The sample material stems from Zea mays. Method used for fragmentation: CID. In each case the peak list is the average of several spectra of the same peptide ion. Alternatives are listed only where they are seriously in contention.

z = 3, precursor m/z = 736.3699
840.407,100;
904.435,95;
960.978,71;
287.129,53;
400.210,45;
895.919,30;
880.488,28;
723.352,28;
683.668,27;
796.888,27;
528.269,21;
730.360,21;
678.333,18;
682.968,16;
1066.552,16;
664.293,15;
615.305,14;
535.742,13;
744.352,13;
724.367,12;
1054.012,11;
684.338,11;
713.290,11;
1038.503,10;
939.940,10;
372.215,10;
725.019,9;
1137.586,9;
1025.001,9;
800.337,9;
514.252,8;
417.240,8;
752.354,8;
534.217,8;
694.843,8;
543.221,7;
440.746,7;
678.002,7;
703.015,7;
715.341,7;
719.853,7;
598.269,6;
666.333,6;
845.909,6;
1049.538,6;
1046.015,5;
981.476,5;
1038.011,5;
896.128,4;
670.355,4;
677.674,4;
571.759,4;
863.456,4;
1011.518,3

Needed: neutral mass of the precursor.
Applying (m/z − 1.00728) × 3 yields 2206.088 Da.

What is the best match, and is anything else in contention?
TGQIQSFGGGHAGEPIRPAVGGN
Confidence: very high
Could also be: none

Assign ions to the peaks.
840.407: y18(2+); 904.435: y19(2+); 960.978: y20(2+); 287.129: b3; 400.210: b4; 895.919: b18(2+); 880.488: y9; 723.352: y16(2+); 683.668: y21(3+); 796.888: y17(2+); 528.269: b5; 730.360: prec-H2O(3+); 1066.552: y11; 664.293: b14(2+); 615.305: b6; 535.742: b11(2+); 744.352: b7-H2O; 1038.503: b22(2+)+i; 372.215: a4; 1137.586: y12; 1025.001: y21(2+); 514.252: y6; 694.843: y15(2+); 440.746: y9(2+); 598.269: b6-NH3; 666.333: y14(2+); 1049.538: y11-NH3; 1038.011: b22(2+); 670.355: y7; 863.456: y9-NH3